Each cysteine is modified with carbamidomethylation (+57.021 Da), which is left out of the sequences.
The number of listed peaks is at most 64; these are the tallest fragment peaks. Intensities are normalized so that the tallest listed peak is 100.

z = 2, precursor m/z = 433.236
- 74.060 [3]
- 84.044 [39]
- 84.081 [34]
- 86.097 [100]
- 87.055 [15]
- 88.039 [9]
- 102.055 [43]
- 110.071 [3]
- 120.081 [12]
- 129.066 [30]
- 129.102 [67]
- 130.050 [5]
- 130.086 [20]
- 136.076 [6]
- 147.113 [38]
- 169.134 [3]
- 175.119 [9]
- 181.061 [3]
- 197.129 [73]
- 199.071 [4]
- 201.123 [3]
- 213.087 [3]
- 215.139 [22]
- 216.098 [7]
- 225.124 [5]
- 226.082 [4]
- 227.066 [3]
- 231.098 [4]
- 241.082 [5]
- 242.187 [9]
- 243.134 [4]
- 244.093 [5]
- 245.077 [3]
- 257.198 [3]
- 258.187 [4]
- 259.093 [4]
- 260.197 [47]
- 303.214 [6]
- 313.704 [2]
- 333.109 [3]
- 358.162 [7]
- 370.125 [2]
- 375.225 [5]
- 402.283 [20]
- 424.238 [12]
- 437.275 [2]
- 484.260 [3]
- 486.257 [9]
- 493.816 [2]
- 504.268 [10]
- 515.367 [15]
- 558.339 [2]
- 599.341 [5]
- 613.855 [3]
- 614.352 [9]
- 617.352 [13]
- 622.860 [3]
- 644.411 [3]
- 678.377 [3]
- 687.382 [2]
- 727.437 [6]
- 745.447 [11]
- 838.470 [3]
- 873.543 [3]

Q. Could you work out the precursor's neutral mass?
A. Using (m/z − 1.00728) × 2, the mass is 864.457 Da.

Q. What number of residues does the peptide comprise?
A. 7 residues in total.

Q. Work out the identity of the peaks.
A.
74.060 → imm(T)
84.044 → imm(E-H2O)
84.081 → imm(K-NH3)
86.097 → imm(L/I)
102.055 → imm(E)
120.081 → imm(F)
129.102 → y1-H2O+
130.086 → y1-NH3+
147.113 → y1+
242.187 → y2-H2O+
260.197 → y2+
358.162 → internal LEN(deam)
375.225 → y3+
486.257 → y4-H2O+
504.268 → y4+
599.341 → y5-H2O+
617.352 → y5+

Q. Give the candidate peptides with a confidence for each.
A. FTLEN(deam)IK (secure, 99%)

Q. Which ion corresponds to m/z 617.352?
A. The ion observed at m/z 617.352 is y5+. It represents the last 5 residues (LENIK), charge 1+.

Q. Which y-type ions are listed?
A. y1, y2, y3, y4 and y5.

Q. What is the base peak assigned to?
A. m/z: 86.097 | Ion: imm(L/I) | Description: the immonium ion of leucine or isoleucine